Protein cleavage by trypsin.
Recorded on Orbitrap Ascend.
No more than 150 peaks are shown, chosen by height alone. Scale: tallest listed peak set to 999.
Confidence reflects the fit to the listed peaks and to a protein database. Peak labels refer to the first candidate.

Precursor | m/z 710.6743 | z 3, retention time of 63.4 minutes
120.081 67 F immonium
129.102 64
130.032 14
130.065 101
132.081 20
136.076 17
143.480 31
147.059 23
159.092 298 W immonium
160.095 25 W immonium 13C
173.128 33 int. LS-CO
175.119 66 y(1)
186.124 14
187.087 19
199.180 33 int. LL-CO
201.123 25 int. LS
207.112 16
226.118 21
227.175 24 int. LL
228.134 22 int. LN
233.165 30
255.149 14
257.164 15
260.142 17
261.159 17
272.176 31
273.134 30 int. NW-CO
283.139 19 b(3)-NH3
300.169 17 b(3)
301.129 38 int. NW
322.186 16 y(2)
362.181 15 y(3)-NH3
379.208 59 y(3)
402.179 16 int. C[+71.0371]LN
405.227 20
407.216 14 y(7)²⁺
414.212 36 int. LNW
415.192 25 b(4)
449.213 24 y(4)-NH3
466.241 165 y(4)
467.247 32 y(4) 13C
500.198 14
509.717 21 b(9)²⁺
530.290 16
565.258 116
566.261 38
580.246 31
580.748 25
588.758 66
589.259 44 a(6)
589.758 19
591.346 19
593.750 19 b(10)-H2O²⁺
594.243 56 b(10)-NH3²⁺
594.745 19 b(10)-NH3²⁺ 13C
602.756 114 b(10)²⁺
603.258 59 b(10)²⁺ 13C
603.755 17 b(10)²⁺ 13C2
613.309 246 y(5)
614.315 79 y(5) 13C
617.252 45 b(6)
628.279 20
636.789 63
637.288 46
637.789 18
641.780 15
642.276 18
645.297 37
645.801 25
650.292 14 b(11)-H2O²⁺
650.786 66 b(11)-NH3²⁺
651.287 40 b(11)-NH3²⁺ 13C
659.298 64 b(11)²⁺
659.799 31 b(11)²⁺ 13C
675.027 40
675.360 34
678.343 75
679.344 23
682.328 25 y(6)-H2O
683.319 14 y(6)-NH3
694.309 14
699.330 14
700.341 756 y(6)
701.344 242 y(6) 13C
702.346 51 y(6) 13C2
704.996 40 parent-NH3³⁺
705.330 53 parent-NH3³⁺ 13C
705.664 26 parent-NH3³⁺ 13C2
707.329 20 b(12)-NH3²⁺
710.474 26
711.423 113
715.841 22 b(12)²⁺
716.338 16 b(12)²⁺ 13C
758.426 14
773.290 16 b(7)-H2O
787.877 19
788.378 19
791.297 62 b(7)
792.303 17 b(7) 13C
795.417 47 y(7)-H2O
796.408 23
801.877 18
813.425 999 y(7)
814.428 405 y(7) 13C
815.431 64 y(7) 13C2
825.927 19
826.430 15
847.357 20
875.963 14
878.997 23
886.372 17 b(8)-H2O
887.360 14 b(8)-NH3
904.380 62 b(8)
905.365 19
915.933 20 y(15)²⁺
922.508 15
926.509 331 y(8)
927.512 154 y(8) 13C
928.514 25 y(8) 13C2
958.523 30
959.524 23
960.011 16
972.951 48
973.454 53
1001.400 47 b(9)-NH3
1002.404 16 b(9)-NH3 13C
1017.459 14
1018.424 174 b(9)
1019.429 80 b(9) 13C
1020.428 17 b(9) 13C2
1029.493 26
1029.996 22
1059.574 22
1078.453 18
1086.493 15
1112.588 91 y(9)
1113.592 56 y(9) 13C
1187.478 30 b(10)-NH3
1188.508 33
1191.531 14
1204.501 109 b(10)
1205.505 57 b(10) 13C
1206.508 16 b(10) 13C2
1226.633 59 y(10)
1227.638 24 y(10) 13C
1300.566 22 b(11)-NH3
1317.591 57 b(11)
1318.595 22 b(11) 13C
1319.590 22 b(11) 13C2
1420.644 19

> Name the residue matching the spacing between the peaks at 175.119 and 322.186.
Between the peaks lies a gap of 147.067, matching phenylalanine (F), for which the residue mass is 147.068.

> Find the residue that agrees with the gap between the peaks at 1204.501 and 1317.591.
The residue matching the gap of 113.090 is leucine or isoleucine (L/I), residue mass 113.084.

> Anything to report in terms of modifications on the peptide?
Yes, it has propionamide on C7.

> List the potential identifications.
GNKDSDC[+71.0371]LNWLLSFSGFR
Match confidence: 90%
Competing matches: -

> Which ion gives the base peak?
The peak at m/z 813.425 comes from y(7), that is, the last 7 residues (LSFSGFR), charge 1+.

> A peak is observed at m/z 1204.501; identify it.
m/z 1204.501 corresponds to b(10), i.e. the first 10 residues (GNKDSDCLNW), charge 1+.

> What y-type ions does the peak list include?
y1, y2, y3, y4, y5, y6, y7, y8, y9, y10 and y15.

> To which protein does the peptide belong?
Condensin complex subunit dpy-26 (dpy-26, G5EGE9), residues 882 to 899.